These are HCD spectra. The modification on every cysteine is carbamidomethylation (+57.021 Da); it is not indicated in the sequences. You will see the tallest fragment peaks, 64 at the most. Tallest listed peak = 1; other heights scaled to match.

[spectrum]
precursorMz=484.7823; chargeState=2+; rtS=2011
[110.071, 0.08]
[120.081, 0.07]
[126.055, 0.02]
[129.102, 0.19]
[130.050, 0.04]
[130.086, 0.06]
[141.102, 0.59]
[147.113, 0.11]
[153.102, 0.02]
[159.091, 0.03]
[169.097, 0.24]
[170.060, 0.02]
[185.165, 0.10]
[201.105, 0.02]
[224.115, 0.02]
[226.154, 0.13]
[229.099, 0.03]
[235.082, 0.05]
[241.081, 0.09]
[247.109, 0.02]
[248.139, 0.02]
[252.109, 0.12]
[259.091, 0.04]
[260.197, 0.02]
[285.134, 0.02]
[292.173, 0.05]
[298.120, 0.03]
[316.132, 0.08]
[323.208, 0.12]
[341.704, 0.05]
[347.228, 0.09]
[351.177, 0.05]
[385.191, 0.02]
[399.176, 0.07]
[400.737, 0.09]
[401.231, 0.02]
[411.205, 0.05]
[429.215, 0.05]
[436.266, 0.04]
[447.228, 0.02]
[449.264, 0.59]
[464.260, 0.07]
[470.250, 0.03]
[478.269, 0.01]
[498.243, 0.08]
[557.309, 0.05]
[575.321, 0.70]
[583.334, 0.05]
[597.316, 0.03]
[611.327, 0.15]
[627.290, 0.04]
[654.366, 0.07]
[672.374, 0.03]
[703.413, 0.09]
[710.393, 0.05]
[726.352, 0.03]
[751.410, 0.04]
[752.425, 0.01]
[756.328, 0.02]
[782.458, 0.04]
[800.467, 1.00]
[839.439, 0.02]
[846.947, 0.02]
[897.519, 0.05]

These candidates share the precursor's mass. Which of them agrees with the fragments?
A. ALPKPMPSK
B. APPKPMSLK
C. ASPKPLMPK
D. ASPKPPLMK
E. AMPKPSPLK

B. How many b and y ions does each candidate match? 3 for A, 11 for B, 3 for C, 3 for D and 4 for E.

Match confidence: 99%
Peak annotations: y1 (147.113); y2 (260.197); y3 (347.228); y4 (478.269); y5 (575.321); y6 (703.413); y7 (800.467); y7++ (400.737); y8 (897.519); y8++ (449.264); b2 (169.097); y1-H2O (129.102); y1-NH3 (130.086); y5-H2O (557.309); y7-H2O (782.458); b3-H2O (248.139); a2 (141.102); int(PM-CO) (201.105); int(PK) (226.154); int(PM) (229.099); int(PMS-H2O) (298.120); int(PMS) (316.132); int(PPK) (323.208); int(PMSL) (429.215); int(PKPMSL) (654.366)